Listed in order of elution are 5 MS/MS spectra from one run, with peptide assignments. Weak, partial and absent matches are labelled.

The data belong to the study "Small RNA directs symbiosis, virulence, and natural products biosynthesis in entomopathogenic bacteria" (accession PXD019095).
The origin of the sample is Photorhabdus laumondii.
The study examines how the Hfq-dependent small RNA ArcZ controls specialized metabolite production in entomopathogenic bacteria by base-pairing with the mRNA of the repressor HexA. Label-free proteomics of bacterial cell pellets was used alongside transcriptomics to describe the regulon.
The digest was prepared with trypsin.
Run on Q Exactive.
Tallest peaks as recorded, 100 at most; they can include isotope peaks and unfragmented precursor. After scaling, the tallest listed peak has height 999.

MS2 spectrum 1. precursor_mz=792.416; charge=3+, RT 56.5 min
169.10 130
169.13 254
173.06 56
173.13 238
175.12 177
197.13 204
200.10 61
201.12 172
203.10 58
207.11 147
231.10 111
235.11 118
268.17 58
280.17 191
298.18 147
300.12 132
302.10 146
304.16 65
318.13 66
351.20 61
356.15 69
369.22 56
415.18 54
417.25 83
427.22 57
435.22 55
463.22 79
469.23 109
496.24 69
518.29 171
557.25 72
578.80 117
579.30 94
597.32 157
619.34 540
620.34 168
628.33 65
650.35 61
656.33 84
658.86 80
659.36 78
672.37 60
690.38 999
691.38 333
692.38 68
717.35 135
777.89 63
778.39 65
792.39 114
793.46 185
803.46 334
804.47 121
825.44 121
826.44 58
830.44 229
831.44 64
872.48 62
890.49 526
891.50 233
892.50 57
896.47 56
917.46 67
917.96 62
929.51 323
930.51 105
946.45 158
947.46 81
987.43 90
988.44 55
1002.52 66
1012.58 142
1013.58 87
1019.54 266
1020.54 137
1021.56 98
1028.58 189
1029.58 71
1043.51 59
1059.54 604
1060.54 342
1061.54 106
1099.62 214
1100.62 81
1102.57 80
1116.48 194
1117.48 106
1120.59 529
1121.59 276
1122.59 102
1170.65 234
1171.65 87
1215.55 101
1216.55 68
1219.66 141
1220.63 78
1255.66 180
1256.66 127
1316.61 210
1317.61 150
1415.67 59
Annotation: nothing assigned
Plausible peptides: no peptide assigned
Several fragments fit a peptide of similar m/z: GDEIAAVVLQVDAER, 2+, precursor 792.92. Ions: b2 173.06, y1 175.12, b3 302.10, y2 304.16, b4 415.18, b6 557.25, b7 656.33, y6 717.35, y7 830.44, y8 929.51, y9 1028.58, y10 1099.62, y11 1170.65

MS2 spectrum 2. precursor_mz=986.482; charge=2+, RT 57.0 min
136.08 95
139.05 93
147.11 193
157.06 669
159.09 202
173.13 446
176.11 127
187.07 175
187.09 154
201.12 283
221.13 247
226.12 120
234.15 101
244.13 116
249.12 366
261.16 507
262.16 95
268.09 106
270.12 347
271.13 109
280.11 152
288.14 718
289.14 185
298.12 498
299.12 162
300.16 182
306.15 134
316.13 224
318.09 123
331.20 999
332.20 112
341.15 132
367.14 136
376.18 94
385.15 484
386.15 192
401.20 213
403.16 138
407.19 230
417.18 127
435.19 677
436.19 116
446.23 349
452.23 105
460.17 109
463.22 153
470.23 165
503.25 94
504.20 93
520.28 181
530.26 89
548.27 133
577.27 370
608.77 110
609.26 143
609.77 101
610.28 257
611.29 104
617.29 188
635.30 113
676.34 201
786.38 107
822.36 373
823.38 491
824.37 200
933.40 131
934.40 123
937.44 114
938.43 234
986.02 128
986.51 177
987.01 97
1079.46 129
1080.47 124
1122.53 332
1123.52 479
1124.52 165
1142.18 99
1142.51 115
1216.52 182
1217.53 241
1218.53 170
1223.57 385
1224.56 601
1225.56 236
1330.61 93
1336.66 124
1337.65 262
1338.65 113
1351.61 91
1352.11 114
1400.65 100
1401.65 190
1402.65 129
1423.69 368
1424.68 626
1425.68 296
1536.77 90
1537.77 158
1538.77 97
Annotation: nothing assigned
Plausible peptides: unknown
Several fragments fit a peptide of similar m/z: FTGEISLTGQNFVMDPSK, 2+, precursor 985.98. Ions: y1 147.11, y2 234.15, b2 249.12, b3 306.15, y3 331.20, b4 435.19, y4 446.23, b5 548.27, y5 577.27, b6 635.30, y6 676.34, y8 937.44, y10 1122.53, y11 1223.57, y12 1336.66, y13 1423.69, y14 1536.77

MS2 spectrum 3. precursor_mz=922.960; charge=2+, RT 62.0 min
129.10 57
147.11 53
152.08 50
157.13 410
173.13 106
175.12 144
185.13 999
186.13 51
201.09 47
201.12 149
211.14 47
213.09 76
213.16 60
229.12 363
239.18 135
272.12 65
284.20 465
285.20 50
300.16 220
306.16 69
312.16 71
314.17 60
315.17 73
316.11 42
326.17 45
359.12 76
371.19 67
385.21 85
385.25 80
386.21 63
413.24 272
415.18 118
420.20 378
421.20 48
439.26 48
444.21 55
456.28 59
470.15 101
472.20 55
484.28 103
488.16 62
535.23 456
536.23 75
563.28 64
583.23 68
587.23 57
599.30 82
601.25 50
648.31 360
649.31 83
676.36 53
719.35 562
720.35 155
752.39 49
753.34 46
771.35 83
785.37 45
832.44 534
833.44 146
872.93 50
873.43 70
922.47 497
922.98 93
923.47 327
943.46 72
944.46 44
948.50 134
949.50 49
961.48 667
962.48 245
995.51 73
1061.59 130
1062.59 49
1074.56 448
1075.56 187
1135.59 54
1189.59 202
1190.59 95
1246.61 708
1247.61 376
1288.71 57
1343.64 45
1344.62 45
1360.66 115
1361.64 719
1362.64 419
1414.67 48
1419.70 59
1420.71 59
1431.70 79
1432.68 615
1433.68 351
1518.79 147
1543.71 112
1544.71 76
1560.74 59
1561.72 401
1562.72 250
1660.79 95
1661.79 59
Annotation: nothing assigned
Plausible peptides: none found

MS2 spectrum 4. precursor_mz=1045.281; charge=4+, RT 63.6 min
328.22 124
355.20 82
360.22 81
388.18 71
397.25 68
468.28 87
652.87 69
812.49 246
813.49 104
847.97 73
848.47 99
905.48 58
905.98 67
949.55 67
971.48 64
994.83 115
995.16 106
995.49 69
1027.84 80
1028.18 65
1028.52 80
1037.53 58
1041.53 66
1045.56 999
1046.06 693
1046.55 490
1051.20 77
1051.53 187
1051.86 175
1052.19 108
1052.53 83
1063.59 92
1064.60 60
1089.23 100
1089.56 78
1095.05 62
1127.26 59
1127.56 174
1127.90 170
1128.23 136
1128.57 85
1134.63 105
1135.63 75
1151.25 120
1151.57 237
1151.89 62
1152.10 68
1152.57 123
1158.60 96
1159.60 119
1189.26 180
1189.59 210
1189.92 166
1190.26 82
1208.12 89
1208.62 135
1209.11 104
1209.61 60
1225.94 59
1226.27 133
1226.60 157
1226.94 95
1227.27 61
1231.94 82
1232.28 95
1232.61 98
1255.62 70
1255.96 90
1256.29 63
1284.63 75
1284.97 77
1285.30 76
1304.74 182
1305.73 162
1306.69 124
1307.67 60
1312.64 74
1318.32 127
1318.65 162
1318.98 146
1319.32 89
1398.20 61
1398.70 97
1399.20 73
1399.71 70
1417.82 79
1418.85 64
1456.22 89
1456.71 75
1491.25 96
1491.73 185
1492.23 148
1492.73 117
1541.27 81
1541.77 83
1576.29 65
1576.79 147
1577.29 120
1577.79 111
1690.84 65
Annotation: nothing assigned
Plausible peptides: no reliable match

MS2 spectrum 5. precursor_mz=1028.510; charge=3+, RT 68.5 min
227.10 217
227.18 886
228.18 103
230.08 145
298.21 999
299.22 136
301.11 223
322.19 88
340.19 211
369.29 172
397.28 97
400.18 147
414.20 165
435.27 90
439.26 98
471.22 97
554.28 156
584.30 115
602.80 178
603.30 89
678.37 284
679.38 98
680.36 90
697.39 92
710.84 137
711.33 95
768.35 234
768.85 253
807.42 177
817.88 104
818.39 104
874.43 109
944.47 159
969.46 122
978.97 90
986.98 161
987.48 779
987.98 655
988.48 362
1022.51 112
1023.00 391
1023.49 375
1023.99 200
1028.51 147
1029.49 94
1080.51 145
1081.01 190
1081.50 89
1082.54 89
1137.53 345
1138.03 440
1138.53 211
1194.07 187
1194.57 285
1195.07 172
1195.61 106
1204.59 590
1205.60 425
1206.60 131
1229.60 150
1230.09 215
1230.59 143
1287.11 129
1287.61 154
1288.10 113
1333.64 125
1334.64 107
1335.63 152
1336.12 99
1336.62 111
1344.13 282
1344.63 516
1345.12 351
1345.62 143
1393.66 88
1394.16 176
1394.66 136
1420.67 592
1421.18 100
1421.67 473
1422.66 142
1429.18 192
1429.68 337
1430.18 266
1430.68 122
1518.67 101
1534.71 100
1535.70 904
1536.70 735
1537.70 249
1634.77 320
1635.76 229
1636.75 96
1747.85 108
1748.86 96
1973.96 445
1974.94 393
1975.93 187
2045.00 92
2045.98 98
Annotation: nothing assigned
Plausible peptides: unknown
Several fragments fit a peptide of similar m/z: IIAVNDALNDAPELVNSEPYHEGWLFR, 3+, precursor 1028.18. Ions: b2 227.18, b3 298.21, y2 322.19, b4 397.28, y3 435.27, y5 678.37, b7 697.39, y6 807.42, y7 944.47, y9 1204.59, y10 1333.64, y11 1420.67, y12 1534.71